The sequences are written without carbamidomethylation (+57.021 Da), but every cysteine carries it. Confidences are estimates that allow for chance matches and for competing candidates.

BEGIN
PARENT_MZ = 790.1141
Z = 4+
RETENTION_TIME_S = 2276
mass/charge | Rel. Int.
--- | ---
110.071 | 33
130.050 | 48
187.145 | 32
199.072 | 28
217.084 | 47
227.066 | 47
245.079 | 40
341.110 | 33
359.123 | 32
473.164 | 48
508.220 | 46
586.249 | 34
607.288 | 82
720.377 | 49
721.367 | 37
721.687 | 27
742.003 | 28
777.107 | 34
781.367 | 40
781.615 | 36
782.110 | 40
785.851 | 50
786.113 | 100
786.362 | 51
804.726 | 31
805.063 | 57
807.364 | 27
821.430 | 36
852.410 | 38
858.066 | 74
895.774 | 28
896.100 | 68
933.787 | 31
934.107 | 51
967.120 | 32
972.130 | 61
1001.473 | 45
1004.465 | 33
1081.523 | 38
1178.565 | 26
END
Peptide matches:
#1 [Acetyl]-DSNNLCLHFNPRFNAHGDANTIVCNSK | 90%
Mods: acetylation on the N-terminus
Monoisotopic mass: 3156.4254 Da
Bonds covered: 12 of 26
Protein: Galectin-1 (LGALS1, P09382)
Precursor neutral mass: 3156.427 Da
Marked peaks: immonium H = 110.07, a1 = 130.05, a2 = 217.08, b2-H2O = 227.07, b2 = 245.08, b3-H2O = 341.11, b3 = 359.12, b4 = 473.16, y4 = 508.22, b5 = 586.25, y5 = 607.29, y6 = 720.38, precursor-NH3^4 = 785.85, y21^3 = 804.73, y21^3 iso1 = 805.06, y7 = 821.43, y22^3 = 858.07, y23^3 = 895.77, y24^3 = 933.79, b26^3 = 1004.47, y19^2 = 1081.52, y11 = 1178.57

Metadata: The material is from Homo sapiens. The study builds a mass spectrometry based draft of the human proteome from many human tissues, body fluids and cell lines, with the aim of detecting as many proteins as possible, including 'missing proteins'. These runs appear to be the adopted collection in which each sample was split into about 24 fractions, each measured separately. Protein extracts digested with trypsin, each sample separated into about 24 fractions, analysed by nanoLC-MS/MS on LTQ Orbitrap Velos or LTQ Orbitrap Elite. Digestion of the proteins employed trypsin. Fragmented by HCD.